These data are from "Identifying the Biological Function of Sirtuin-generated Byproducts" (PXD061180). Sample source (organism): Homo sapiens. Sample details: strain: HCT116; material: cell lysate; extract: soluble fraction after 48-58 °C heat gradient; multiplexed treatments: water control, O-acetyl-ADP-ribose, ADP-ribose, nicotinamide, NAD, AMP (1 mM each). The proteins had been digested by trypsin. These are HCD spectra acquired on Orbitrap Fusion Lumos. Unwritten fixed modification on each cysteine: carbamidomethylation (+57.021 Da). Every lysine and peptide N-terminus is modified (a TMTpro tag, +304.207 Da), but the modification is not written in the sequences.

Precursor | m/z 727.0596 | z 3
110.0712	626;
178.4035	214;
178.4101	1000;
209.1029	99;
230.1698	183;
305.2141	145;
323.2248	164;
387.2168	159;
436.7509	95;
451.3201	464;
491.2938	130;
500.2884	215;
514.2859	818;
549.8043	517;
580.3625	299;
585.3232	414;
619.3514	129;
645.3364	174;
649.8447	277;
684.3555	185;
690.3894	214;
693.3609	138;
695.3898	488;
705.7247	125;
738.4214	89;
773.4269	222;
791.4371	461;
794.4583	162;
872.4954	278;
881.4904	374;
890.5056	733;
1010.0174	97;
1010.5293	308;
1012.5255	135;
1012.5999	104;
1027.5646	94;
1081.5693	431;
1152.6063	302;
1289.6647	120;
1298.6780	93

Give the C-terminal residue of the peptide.
Residue: lysine (K).

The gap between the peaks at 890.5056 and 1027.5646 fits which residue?
Gap of 137.0590 observed, consistent with residue mass 137.0589 for histidine (H).

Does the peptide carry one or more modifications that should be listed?
No modifications to list.

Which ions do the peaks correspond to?
110.0712 [immonium H], 209.1029 [internal HA], 305.2141 [tag ion], 451.3201 [y1], 491.2938 [b1], 514.2859 [b6²⁺], 549.8043 [b7²⁺], 580.3625 [y2], 585.3232 [b8²⁺], 619.3514 [b2], 645.3364 [y9²⁺], 649.8447 [b9²⁺], 684.3555 [b10-H2O²⁺], 690.3894 [b3], 693.3609 [b10²⁺], 695.3898 [y3], 773.4269 [b4-H2O], 791.4371 [b4], 794.4583 [y4], 872.4954 [b5-H2O], 881.4904 [y5], 890.5056 [b5], 1010.5293 [y6], 1027.5646 [b6], 1081.5693 [y7], 1152.6063 [y8], 1289.6647 [y9], 1298.6780 [b9]

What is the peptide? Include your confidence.
WQATVHAAESVDEK 99%

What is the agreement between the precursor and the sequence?
Calculated m/z 727.0595 implies an error of +0.2 ppm.

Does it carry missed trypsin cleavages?
No missed cleavages.

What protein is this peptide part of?
Large ribosomal subunit protein mL65 (MRPS30, Q9NP92), residues 66 to 79.